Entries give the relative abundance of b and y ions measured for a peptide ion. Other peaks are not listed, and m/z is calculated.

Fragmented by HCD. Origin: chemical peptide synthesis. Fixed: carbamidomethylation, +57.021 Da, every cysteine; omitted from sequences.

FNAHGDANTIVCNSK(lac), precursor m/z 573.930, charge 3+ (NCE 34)
[
110.07;10 y(1)(2+)
262.12;6 b(2)
306.17;6 y(2)
414.18;4 b(8)(2+)
420.21;19 y(3)
464.70;5 b(9)(2+)
470.21;6 b(4)
527.24;3 b(5)
539.76;2 y(9)(2+)
642.26;10 b(6)
707.81;100 b(13)(2+)
713.30;13 b(7)
827.34;25 b(8)
928.39;20 b(9)
1041.47;3 b(10)
]

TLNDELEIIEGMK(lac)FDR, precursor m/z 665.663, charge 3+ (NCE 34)
[
175.12;26 y(1)
215.14;17 b(2)
290.15;10 y(2)
319.17;5 y(4)(2+)
329.18;2 b(3)
384.69;4 y(5)(2+)
413.20;2 y(6)(2+)
437.21;31 y(3)
444.21;6 b(4)
477.72;1 y(7)(2+)
534.26;1 y(8)(2+)
573.25;10 b(5)
637.33;31 y(4)
686.34;8 b(6)
768.37;17 y(5)
815.38;23 b(7)
825.39;100 y(6)
928.46;9 b(8)
954.43;90 y(7)
1041.55;1 b(9)
1067.52;32 y(8)
1180.60;8 y(9)
1309.65;4 y(10)
1422.73;1 y(11)
]

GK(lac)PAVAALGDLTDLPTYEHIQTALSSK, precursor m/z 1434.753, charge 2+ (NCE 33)
[
234.14;8 y(2)
258.14;80 b(2)
321.18;25 y(3)
355.20;13 b(3)
426.23;49 b(4)
434.26;21 y(4)
505.30;14 y(5)
525.30;33 b(5)
596.34;36 b(6)
606.35;30 y(6)
667.38;26 b(7)
734.40;25 y(7)
780.46;16 b(8)
847.49;25 y(8)
984.55;43 y(9)
1113.59;14 y(10)
1276.65;16 y(11)
1377.70;7 y(12)
1474.75;100 y(13)
1587.84;33 y(14)
1702.86;14 y(15)
1803.91;18 y(16)
]

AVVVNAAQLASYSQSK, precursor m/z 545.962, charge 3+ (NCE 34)
[
147.11;16 y(1)
171.11;63 b(2)
225.12;4 y(4)(2+)
234.14;19 y(2)
270.18;31 b(3)
350.17;2 y(6)(2+)
362.20;15 y(3)
369.25;7 b(4)
449.24;50 y(4)
483.29;8 b(5)
554.33;29 b(6)
612.30;35 y(5)
625.37;9 b(7)
699.33;100 y(6)
753.43;11 b(8)
770.37;87 y(7)
883.45;42 y(8)
1011.51;18 y(9)
1082.55;14 y(10)
1153.58;5 y(11)
1267.63;7 y(12)
]

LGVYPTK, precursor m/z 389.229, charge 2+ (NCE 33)
[
147.11;26 y(1)
171.11;16 b(2)
248.16;18 y(2)
270.18;2 b(3)
345.21;100 y(3)
508.28;26 y(4)
607.34;2 y(5)
664.37;28 y(6)
]

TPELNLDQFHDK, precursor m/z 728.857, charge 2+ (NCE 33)
[
147.11;8 y(1)
199.11;72 b(2)
262.14;29 y(2)
328.15;76 b(3)
395.18;2 y(6)(2+)
399.20;54 y(3)
441.23;15 b(4)
546.27;24 y(4)
555.28;10 b(5)
565.29;6 y(9)(2+)
629.81;8 y(10)(2+)
655.80;4 b(11)(2+)
668.36;3 b(6)
674.33;32 y(5)
678.33;58 y(11)(2+)
783.39;14 b(7)
789.35;54 y(6)
902.44;45 y(7)
911.45;4 b(8)
1016.48;100 y(8)
1058.52;3 b(9)
1129.56;84 y(9)
1195.57;3 b(10)
1258.61;54 y(10)
1355.66;6 y(11)
]